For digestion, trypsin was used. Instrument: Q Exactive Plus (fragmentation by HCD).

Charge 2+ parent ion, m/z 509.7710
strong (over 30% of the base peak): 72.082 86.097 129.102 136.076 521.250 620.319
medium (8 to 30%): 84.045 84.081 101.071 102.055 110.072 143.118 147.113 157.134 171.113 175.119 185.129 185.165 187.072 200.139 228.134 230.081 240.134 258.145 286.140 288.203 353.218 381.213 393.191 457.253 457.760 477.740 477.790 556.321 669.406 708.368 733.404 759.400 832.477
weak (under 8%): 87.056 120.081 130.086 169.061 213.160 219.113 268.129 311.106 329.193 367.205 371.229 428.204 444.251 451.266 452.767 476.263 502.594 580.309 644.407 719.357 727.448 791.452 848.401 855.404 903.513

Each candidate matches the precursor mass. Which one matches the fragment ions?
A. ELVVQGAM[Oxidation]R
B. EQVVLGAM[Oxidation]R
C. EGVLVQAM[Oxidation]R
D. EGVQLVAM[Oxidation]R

Candidate C. Match counts for b and y ions: 2 for A, 3 for B, 9 for C and 7 for D.

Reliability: 99%
Peaks accounted for: {"175.119": "y1", "393.191": "y3", "521.250": "y4", "620.319": "y5", "733.404": "y6", "367.205": "y6(2+)", "832.477": "y7", "187.072": "b2", "286.140": "b3", "329.193": "y3-CH4SO", "457.253": "y4-CH4SO", "556.321": "y5-CH4SO", "669.406": "y6-CH4SO", "169.061": "b2-H2O", "268.129": "b3-H2O", "381.213": "b4-H2O", "102.055": "a1", "258.145": "a3", "185.165": "int(VL-CO)", "200.139": "int(VQ-CO)", "213.160": "int(VL)", "228.134": "int(VQ)", "72.082": "imm. V", "84.045": "imm. E-H2O", "86.097": "imm. L/I", "101.071": "imm. Q"}
Probable second peptide in the scan: YM[Oxidation]QELYR [z=2] - b2 311.106, y3 451.266, y4 580.309, y5 708.368, y6 855.404